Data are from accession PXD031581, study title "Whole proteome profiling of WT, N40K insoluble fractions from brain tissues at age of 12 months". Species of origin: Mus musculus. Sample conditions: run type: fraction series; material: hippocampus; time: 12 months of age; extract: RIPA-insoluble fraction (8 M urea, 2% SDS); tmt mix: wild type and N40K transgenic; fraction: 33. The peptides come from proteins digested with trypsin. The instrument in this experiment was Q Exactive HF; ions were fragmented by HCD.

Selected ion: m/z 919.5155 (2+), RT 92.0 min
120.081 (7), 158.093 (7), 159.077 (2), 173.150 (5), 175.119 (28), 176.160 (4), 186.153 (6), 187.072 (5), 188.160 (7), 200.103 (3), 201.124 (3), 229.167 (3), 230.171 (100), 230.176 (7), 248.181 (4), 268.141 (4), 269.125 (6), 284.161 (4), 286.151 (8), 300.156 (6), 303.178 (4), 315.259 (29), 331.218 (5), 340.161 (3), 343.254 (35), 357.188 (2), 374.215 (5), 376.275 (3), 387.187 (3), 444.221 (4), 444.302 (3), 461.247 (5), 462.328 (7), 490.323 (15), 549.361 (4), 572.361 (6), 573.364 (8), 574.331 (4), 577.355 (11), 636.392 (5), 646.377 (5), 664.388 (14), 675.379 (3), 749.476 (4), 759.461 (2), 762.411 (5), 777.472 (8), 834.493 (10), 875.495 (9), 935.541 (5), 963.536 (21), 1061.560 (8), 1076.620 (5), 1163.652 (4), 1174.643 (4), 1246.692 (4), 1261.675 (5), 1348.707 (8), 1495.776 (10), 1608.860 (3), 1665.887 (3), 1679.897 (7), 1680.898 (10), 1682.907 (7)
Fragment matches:
intact tag	230.171
b1	343.254
a1	315.259
y1	175.119
b7	963.536
b2	490.323
b4	664.388
b3	577.355
b6	834.493
y14	1495.776
y8	875.495
b5	777.472
y10	1061.560
y2-NH3	286.151
y13	1348.707
y1-NH3	158.093
a2	462.328
Imm-F	120.081
int(LGE)	300.156
y7	762.411
b4-H2O	646.377
y3	374.215
y4	461.247
b8	1076.620
a4	636.392
a7	935.541
int(GE)	187.072
y12	1261.675
y5	574.331
a5	749.476
y11	1174.643
a3	549.361
b9	1163.652
y4-NH3	444.221
b10-H2O	1246.692
y2	303.178
int(AQ)	200.103
int(SL)	201.124
y6	675.379
int(SLGE)	387.187
y3-NH3	357.188
b5-H2O	759.461
int(SA)	159.077
Proposed peptide: [TMT6plex]-LFSSLGELSTISAQR
How sure: very high, 99%
PTMs: a TMT 6/10/11-plex tag on the N-terminus
Formula: C78[13C]4H137N20[15N]O26
Calculated monoisotopic mass: 1837.0148 Da
Share of listed intensity explained: 80%
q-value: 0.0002
Observed mass: 1837.016 Da